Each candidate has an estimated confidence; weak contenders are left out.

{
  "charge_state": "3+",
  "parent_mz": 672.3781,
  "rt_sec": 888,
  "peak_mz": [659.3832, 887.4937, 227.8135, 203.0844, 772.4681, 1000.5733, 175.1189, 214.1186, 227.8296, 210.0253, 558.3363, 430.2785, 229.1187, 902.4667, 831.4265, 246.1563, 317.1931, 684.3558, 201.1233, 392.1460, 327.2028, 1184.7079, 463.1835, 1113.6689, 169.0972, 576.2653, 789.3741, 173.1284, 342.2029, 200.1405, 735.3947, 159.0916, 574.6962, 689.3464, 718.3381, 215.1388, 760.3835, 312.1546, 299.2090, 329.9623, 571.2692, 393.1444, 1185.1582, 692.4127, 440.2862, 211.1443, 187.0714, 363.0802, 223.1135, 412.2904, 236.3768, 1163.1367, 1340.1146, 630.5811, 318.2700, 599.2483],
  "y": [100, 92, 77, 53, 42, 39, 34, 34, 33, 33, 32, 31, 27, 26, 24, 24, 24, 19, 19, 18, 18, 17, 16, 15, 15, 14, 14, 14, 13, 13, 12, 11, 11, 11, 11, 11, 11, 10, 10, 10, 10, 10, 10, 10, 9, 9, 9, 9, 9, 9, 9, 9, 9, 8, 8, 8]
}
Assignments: 175.12: y1 | 201.12: internal LD-CO | 214.12: b3 | 215.14: internal IT | 229.12: internal LD | 246.16: y2 | 299.21: a4 | 317.19: y3 | 327.20: b4 | 342.20: internal LLD | 392.15: internal DEF | 412.29: a5 | 430.28: y4 | 440.29: b5 | 463.18: internal DEFA | 558.34: y5 | 659.38: y6 | 684.36: b7 | 772.47: y7 | 831.43: b8 | 887.49: y8 | 902.47: b9 | 1000.57: y9 | 1113.67: y10 | 1184.71: y11
Best candidate: AAALLDEFALLDITQLAAR
P(correct): 0.99
Mods: none | Precursor mass error: +1.3 ppm | Backbone bonds with an ion: 15 of 18 | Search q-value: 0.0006 | Order not fixed by the main ion series: D6-E7

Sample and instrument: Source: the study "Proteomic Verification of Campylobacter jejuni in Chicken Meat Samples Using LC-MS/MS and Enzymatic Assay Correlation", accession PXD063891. Bacterial colonies isolated from retail chicken meat, screened with a chromogenic hippuricase assay for Campylobacter jejuni, were analysed by shotgun proteomics to verify species identity. Isolates with both positive and negative enzymatic results were included. Sample details: material: bacterial colonies isolated from retail chicken meat; medium: selective agar, microaerobic, 37 °C; extract: whole-cell lysate, in-gel trypsin digest. Proteolysis was carried out with trypsin. Spectrometer: Orbitrap Exploris 240.